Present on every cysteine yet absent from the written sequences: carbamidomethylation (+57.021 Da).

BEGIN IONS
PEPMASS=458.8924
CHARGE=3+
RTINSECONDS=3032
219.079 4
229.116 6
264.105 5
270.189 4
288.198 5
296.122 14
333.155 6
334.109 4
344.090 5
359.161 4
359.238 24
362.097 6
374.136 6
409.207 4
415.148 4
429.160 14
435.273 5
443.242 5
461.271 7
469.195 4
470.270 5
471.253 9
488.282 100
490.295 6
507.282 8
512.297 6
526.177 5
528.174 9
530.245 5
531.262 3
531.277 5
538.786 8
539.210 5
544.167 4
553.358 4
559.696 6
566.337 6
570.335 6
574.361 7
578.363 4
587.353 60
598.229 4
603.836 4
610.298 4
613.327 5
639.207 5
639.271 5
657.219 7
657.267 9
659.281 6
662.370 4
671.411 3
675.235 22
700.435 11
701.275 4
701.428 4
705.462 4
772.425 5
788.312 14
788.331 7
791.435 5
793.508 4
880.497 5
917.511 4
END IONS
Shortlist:
1) DMDPSELVEALR, probability 99%
Mods: none | Precursor mass error: +4.1 ppm | Bond coverage: 6 of 11 | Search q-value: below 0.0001 | Neutral mass: 1373.655 Da | Order taken from the database: D1-D3, P4-E6, L11-R12
Interpreted peaks:
219.079,a2
229.116,VE internal
270.189,y2-H2O
288.198,y2
334.109,a3
344.090,b3-H2O
359.238,y3
362.097,b3
429.160,DPSE internal
470.270,y4-H2O
471.253,y4-NH3
488.282,y4
507.282,y9²⁺
528.174,b5-H2O
570.335,y5-NH3
587.353,y5
657.219,b6-H2O
675.235,b6
700.435,y6
788.312,b7

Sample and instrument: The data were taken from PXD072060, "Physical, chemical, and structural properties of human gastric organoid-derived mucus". The study covers Homo sapiens and Sus scrofa domesticus. Cleaved with trypsin. Data acquired on Bruker Daltonics timsTOF series.